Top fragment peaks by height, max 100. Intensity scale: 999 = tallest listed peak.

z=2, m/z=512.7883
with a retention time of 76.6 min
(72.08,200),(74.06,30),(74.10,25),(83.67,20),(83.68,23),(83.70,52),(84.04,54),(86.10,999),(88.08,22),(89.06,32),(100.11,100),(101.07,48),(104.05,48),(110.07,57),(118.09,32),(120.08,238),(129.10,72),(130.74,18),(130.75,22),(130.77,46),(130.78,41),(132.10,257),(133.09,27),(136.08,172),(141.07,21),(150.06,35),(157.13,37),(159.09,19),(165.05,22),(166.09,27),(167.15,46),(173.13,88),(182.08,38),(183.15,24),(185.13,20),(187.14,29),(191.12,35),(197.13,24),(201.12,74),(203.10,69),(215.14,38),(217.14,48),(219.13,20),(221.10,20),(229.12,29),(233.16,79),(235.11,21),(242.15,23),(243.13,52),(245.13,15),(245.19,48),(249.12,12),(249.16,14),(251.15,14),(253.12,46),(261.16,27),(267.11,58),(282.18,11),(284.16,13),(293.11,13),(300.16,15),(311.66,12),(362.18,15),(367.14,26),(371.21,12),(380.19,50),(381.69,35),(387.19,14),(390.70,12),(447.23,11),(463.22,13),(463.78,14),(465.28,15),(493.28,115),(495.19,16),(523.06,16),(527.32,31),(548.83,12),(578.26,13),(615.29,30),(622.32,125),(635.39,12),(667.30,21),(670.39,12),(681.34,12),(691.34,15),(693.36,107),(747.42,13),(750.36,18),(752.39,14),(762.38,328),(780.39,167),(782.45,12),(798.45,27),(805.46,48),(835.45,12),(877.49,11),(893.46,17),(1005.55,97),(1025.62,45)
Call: HELLEASLL
Confidence: confident, 99%
Lower-ranked matches: -
Modified residues: none
Molecular formula: C46H77N11O15
Theoretical neutral mass: 1023.5601 Da
Precursor mass error: +1.9 ppm
Share of listed intensity explained: 50%
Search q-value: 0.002
Species: Homo sapiens
Neutral mass: 1023.562 Da
Residues the ladder does not order: H1-E2
Explained peaks: imm. E-H2O (84.04), imm. L/I (86.10), imm. H (110.07), y1 (132.10), int. SL-CO (173.13), int. SL (201.12), int. EL-CO (215.14), int. EL (243.13), y2 (245.19), b2 (267.11), b5^2+ (311.66), b3-H2O (362.18), b3 (380.19), b7-H2O^2+ (381.69), b7^2+ (390.70), a4 (465.28), b4 (493.28), b5 (622.32), b6 (693.36), a7 (752.39), b7-H2O (762.38), b7 (780.39)

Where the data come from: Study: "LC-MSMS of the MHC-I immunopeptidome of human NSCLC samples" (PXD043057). Sample: Homo sapiens. Sample details: material: lung tumor tissue; clinical group: non-small cell lung carcinoma; extract: MHC class I immunoprecipitation (W6/32), eluted peptides. Take into account that no protease digestion was applied to these peptides. Acquisition was done on orbitrap.